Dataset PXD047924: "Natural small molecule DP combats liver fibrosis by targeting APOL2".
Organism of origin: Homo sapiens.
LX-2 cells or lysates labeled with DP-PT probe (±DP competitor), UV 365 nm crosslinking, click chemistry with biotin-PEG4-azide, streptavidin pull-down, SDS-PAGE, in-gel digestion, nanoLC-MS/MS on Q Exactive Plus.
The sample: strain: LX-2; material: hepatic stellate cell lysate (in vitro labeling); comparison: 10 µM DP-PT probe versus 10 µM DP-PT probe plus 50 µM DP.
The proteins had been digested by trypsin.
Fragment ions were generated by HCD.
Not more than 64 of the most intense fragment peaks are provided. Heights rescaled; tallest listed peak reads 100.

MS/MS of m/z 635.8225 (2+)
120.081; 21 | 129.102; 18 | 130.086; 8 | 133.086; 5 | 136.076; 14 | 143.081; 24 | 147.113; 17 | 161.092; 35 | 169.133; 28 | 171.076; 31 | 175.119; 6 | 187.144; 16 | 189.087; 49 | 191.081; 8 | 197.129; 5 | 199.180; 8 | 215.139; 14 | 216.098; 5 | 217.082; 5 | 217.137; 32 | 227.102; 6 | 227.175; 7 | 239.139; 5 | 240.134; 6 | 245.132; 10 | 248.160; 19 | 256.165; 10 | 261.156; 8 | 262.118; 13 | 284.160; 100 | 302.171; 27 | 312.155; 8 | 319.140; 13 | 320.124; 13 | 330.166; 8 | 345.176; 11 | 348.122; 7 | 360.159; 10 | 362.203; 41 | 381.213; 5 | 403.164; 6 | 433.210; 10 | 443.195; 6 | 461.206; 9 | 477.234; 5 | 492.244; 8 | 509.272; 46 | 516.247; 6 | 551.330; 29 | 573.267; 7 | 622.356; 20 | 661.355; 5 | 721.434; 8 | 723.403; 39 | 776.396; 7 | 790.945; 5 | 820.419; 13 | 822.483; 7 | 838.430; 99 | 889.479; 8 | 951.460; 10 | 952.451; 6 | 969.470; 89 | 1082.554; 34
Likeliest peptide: STLMDTLFNTK (confidence 99%)
Modified residues: none
Chemical formula: C55H91N13O19S
Calculated mass: 1269.6275 Da
Precursor mass error: +2.3 ppm
Explained intensity: 78%
Bonds covered: 9 of 10
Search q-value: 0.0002
Measured neutral mass: 1269.630 Da
Residues whose order the peaks leave open: S1-T2
Matched peaks: {"284.160": "b3-H2O", "838.430": "y7", "969.470": "y8", "189.087": "b2", "509.272": "y4", "362.203": "y3", "723.403": "y6", "161.092": "a2", "1082.554": "y9", "217.137": "internal-LM-CO", "171.076": "b2-H2O", "302.171": "b3", "120.081": "F immonium", "622.356": "y5", "248.160": "y2", "129.102": "y1-H2O", "147.113": "y1", "187.144": "internal-TL-CO", "215.139": "internal-TL", "262.118": "internal-FN", "820.419": "y7-H2O", "345.176": "y3-NH3", "951.460": "y8-H2O", "245.132": "internal-LM", "360.159": "internal-LMD", "433.210": "b4", "461.206": "internal-TLMD", "312.155": "internal-DTL-H2O", "330.166": "internal-DTL", "130.086": "y1-NH3", "492.244": "y4-NH3", "348.122": "internal-MDT", "952.451": "y8-NH3", "197.129": "internal-TL-H2O", "217.082": "internal-DT", "477.234": "internal-DTLF", "216.098": "internal-NT"}